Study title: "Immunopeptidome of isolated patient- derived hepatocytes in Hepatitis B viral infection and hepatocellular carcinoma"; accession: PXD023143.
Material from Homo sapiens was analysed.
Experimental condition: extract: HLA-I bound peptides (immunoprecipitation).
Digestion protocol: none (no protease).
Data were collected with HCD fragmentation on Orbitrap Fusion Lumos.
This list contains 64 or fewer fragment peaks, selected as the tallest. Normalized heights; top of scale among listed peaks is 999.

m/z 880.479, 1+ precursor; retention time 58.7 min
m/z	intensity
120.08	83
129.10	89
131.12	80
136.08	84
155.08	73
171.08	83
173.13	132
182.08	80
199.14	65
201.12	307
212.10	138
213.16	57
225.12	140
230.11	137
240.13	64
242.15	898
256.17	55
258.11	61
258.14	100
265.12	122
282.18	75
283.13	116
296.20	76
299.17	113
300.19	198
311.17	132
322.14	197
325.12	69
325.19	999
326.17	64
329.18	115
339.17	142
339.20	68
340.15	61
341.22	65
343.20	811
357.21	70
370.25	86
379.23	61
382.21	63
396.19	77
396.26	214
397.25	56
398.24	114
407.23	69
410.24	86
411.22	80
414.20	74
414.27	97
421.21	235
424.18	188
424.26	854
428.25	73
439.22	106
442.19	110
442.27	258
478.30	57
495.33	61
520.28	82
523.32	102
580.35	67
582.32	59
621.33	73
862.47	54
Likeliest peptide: LQTVVGTY
How sure: 99%
Modified residues: none; Elemental formula: C40H65N9O13; Monoisotopic mass: 879.4702 Da; Cleavages seen: 6 of 7; Protein match: Caprin-1 (CAPRIN1, Q14444)
Annotation: 136.08 (Imm-Y), 173.13 (TV-CO internal), 182.08 (y1), 199.14 (VV internal), 201.12 (TV internal), 212.10 (QT-H2O internal), 230.11 (QT internal), 240.13 (VGT-H2O internal), 242.15 (b2), 256.17 (VVG internal), 258.14 (VGT internal), 265.12 (y2-H2O), 282.18 (TVV-H2O internal), 283.13 (y2), 300.19 (TVV internal), 311.17 (QTV-H2O internal), 322.14 (y3-H2O), 329.18 (QTV internal), 340.15 (y3), 343.20 (b3), 357.21 (TVVG internal), 414.27 (a4), 421.21 (y4-H2O), 424.26 (b4-H2O), 428.25 (QTVV internal), 439.22 (y4), 442.27 (b4), 520.28 (y5-H2O), 523.32 (b5-H2O), 580.35 (b6-H2O), 621.33 (y6-H2O), 862.47 (prec-H2O)